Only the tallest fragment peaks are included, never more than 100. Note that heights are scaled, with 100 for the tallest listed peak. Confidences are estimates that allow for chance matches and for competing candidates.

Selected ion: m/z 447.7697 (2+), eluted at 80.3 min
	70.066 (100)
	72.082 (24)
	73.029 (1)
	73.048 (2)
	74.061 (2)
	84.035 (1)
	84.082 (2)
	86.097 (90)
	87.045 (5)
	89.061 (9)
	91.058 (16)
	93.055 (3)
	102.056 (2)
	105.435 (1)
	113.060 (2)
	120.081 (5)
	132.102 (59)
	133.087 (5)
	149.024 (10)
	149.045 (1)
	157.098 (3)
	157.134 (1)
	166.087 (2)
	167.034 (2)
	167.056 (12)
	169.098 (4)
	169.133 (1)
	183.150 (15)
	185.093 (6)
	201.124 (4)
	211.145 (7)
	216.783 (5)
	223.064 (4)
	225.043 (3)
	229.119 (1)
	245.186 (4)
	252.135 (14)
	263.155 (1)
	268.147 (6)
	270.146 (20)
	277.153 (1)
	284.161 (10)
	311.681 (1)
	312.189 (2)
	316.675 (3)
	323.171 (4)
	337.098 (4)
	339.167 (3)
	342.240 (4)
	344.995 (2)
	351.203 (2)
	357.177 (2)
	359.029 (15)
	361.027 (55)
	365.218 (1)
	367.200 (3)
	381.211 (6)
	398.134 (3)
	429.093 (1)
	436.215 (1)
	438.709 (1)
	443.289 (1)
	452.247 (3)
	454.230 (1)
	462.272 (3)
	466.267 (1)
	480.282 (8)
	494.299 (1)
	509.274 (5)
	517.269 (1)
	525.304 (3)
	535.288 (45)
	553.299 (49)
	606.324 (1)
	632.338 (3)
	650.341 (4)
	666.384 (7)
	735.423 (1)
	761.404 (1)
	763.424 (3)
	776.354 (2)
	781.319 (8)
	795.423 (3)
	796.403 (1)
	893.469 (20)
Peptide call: SPVPATPIL
Estimated probability: 99%
Mods: none; Formula: C42H71N9O12; Matched intensity: 64%; Protein: E3 ubiquitin-protein ligase TRIM9 (TRIM9, Q9C026); Protein positions: 438-446; Species: Homo sapiens
Annotated peaks:
- 70.07: P immonium
- 86.10: L/I immonium
- 132.10: y1
- 553.30: b6
- 535.29: b6-H2O
- 72.08: V immonium
- 270.15: int. PAT
- 183.15: int. PI-CO
- 252.14: int. PAT-H2O
- 284.16: b3
- 480.28: int. PATPI
- 211.15: int. PI
- 185.09: b2
- 381.21: b4
- 342.24: y3
- 169.10: int. PA
- 245.19: y2
- 525.30: a6
- 632.34: b7-H2O
- 367.20: int. PATP
- 157.10: a2
- 452.25: b5
- 74.06: T immonium
- 466.27: int. PVPAT
- 365.22: int. PVPA
- 443.29: y4

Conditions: The biological source of the sample is Homo sapiens. Recorded for this sample: extract: MHC class I immunoprecipitated peptides. The samples were not digested with a protease. MS used: orbitrap.